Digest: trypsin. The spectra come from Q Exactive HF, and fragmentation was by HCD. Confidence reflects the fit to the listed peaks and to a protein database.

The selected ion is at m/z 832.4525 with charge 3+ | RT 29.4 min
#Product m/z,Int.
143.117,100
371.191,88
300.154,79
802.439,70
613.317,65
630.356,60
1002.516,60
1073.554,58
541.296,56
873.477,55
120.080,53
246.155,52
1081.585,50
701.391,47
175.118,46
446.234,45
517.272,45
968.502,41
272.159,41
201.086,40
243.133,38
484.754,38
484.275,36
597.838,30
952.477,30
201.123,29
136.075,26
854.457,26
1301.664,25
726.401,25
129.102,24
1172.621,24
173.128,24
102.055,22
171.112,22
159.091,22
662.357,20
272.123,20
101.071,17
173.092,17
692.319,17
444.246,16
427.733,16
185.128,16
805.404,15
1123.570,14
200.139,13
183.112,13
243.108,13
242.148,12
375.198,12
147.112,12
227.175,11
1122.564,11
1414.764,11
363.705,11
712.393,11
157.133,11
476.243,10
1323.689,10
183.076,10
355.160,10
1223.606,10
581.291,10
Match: (+57.02)-IEALELQNLLEVAEATAIAAEAR, 70% or IE(+57.02)ALELQNLLEVAEATAIAAEAR, 10%
Fragment annotation, taking the likeliest candidate: immonium Q = 101.071, immonium E = 102.055, a1 = 143.117, internal-AL-CO = 157.133, b1 = 171.112, internal-AT = 173.092, y1 = 175.118, internal-EA-H2O = 183.076, internal-AL = 185.128, internal-EA = 201.086, internal-LL = 227.175, internal-LQ = 242.148, internal-QN = 243.108, internal-LE = 243.133, y2 = 246.155, internal-AEA = 272.123, a2 = 272.159, b2 = 300.154, b3 = 371.191, y3 = 375.198, y4 = 446.234, b4 = 484.275, y5 = 517.272, b5 = 613.317, y6 = 630.356, y7 = 701.391, b6 = 726.401, y8 = 802.439, b7 = 854.457, y9 = 873.477, b8 = 968.502, y10 = 1002.516, y11 = 1073.554, b9 = 1081.585, y12 = 1172.621, y13 = 1301.664